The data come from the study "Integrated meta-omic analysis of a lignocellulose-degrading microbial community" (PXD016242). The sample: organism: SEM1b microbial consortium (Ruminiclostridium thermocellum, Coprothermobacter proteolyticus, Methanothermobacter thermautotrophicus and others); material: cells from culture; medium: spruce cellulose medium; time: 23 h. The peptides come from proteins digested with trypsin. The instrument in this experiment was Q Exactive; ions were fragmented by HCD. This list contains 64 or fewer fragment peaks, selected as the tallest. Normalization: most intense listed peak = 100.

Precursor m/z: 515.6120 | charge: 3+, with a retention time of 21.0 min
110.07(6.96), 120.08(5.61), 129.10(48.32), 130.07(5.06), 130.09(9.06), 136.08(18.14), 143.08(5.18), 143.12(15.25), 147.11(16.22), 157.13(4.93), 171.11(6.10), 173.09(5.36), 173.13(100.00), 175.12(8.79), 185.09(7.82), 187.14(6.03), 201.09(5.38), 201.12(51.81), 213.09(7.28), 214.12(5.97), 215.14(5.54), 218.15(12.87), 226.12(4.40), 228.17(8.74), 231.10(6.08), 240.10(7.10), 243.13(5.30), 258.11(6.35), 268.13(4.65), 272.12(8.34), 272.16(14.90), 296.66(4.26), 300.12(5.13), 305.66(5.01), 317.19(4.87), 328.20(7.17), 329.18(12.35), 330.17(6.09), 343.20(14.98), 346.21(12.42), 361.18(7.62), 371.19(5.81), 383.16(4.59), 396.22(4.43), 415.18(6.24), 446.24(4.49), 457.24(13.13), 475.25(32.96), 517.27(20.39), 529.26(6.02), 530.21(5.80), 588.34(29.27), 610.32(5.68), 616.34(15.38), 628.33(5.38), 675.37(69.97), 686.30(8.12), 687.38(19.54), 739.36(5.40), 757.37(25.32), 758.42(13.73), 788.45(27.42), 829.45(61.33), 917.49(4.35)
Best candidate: VKDP[Oxidation]ATELSLEQAK (prob. 70%)
Neutral mass: 1543.814 Da
Annotated peaks: 129.10 y1-H2O | 130.09 y1-NH3 | 147.11 y1 | 173.09 int. AT | 185.09 int. P[Oxidation]A | 201.12 y2-NH3 | 213.09 int. TE-H2O | 215.14 int. EL-CO | 218.15 y2 | 228.17 b2 | 231.10 int. TE | 240.10 int. EQ-H2O | 243.13 int. EL | 258.11 int. EQ | 300.12 int. DP[Oxidation]A | 305.66 b6-H2O++ | 328.20 y3-H2O | 329.18 y3-NH3 | 330.17 int. ELS | 343.20 b3 | 346.21 y3 | 371.19 int. LEQ | 415.18 int. P[Oxidation]ATE | 457.24 y4-H2O | 475.25 y4 | 588.34 y5 | 610.32 b6-H2O | 628.33 b6 | 675.37 y6 | 739.36 b7-H2O | 757.37 b7 | 788.45 y7 | 917.49 y8